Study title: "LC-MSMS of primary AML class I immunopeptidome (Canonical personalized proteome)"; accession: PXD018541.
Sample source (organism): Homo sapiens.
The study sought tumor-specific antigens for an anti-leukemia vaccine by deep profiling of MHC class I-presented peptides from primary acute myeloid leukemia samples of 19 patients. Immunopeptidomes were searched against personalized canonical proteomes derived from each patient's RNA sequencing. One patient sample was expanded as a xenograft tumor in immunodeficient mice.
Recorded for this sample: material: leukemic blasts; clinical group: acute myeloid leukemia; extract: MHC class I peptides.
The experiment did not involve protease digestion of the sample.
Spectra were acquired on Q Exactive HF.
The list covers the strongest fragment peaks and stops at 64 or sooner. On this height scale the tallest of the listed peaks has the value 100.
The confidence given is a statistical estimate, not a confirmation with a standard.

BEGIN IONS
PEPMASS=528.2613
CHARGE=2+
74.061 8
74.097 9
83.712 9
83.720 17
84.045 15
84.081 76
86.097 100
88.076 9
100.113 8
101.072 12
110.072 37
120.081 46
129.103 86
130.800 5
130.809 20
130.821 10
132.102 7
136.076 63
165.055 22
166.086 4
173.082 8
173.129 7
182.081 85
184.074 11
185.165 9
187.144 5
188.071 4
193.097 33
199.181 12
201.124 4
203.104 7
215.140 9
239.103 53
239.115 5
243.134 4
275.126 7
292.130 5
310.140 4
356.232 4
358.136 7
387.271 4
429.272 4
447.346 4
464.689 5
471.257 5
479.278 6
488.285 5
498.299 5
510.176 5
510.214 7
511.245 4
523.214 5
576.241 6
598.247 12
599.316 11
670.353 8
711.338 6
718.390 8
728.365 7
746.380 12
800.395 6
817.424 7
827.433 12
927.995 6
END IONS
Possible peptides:
#1 KINDQFAGY, secure, 99%
Precursor error: -0.3 ppm
Cleavages seen: 6 of 8
Peak assignments:
mz,ion
84.045,imm(Q-NH3)
84.081,imm(K-NH3)
86.097,imm(L/I)
101.072,imm(Q)
120.081,imm(F)
136.076,imm(Y)
182.081,y1
239.103,y2
292.130,y3-H2O
310.140,y3
356.232,b3
358.136,NDQ internal
471.257,b4
599.316,b5
718.390,a6
728.365,b6-H2O
746.380,b6
800.395,b7-NH3
817.424,b7